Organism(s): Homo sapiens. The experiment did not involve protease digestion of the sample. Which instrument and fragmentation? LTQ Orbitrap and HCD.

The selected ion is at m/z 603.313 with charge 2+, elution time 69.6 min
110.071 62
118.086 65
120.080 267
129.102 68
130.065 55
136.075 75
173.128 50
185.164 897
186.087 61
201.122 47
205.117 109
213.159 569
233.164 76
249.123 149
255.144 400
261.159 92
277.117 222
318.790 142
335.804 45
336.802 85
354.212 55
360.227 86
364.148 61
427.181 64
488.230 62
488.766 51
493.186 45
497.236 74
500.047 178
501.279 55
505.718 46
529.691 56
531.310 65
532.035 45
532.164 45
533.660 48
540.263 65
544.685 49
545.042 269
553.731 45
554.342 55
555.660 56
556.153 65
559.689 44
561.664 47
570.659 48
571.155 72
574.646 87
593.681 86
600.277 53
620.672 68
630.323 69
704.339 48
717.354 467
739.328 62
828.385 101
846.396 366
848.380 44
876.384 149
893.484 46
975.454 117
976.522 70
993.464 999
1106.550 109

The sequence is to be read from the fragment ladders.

Taking the precursor at m/z 603.313 with its charge of 2+, we get a neutral mass of 1204.611 Da.

From a start of water plus a proton (19.018), the y ions read from the C-terminal end:
y1 118.086: +99.068 = V
y2 255.144: +137.058 = H
y3 354.212: +99.068 = V
y4 501.279: +147.067 = F
y5 630.323: +129.044 = E
y6 717.354: +87.031 = S
y7 846.396: +129.042 = E
y8 993.464: +147.068 = F
y9 1106.550: +113.086 = L/I
Gap from the last y ion to MH+: 99.07 = V

b series | from N-terminus | start H+ (1.007):
b2 213.159: +212.152 = a mass that would fit L/I + V
b3 360.227: +147.068 = F

The match is the peptide VLFESEFVHV. Its calculated mass is 1204.613 Da. These steps cannot tell L from I.

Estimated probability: 0.99
Matched peaks:
118.086  y1 +V
255.144  y2 +H
354.212  y3 +V
501.279  y4 +F
630.323  y5 +E
717.354  y6 +S
846.396  y7 +E
993.464  y8 +F
497.236  y8(2+)
1106.550  y9 +L
213.159  b2 +VL
360.227  b3 +F
828.385  y7-18
975.454  y8-18
488.230  y8-18(2+)
185.164  a2
233.164  internal LF-28
249.123  internal FE-28
261.159  internal LF
277.117  internal FE
364.148  internal FES
110.071  imm H
120.080  imm F